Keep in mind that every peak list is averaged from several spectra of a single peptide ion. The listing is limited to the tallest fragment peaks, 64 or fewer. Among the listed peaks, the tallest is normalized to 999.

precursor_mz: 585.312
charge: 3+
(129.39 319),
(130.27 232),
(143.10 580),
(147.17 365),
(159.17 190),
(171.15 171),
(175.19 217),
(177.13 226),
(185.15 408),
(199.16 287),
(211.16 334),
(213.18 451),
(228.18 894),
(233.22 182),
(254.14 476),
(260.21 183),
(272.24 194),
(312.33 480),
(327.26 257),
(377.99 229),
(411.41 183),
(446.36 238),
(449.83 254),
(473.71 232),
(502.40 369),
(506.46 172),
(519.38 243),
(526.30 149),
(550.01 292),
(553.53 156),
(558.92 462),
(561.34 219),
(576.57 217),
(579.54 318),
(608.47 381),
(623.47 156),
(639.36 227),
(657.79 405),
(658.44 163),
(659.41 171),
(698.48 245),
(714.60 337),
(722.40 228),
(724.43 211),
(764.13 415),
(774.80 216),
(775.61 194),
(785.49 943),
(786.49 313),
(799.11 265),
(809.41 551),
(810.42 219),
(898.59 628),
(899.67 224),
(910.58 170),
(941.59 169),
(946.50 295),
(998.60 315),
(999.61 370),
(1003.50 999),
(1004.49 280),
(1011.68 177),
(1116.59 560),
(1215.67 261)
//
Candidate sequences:
1) VQVIVVIGHSC(cam)C(cam)GGIR, 0.99
Explained intensity: 41%
Cleavages seen: 10 of 15
Residues the ladder does not order: V1-Q2, C11-I15
Assignments:
1003.50: y9
228.18: b2
1116.59: y10
809.41: y7
558.92: y10++
764.13: y14++
657.79: y12++
608.47: y11++
502.40: y9++
714.60: y13++
211.16: b2-NH3
579.54: parent-H2O+++
946.50: y8
550.01: y10-H2O++
1004.49: y9 13C
1215.67: y11
327.26: b3
473.71: y8++ or b9++
722.40: y6
810.42: y7 13C
175.19: y1

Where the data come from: Sample source (organism): Zea mays. Tandem mass spectra were obtained by HCD. MS2 resolution: low (0.5 m/z tolerance).